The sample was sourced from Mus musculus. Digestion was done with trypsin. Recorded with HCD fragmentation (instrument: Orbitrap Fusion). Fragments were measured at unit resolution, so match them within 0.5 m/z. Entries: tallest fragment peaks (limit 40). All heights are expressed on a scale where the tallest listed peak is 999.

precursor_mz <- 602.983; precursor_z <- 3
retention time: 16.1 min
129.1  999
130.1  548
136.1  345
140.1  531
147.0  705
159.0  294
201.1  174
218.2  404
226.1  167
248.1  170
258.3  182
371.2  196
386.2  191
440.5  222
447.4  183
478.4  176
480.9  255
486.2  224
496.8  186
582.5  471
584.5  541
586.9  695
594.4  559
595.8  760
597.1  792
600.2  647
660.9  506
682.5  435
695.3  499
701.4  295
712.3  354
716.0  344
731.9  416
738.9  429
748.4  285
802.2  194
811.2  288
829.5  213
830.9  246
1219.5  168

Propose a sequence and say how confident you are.
1. RSSSWGSTEQLKEIAK (99%)

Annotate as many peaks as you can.
129.1 (a(1) or y(1)-H2O), 147.0 (y(1)), 159.0 (immonium W), 201.1 (y(2)-NH3), 218.2 (y(2)), 226.1 (b(2)-H2O), 480.9 (b(9)-H2O²⁺), 597.1 (parent-H2O³⁺), 695.3 (y(12)²⁺), 701.4 (y(6)), 738.9 (y(13)²⁺ or b(13)²⁺), 748.4 (b(7)), 829.5 (y(7)), 830.9 (b(15)²⁺), 1219.5 (b(11))

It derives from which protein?
Protein FAM117B (Fam117b, Q3U3E2), residues 265 to 280.

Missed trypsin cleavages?
The number of missed sites is 2: after R1 and K12.

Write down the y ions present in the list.
y1, y2, y6, y7 and y12.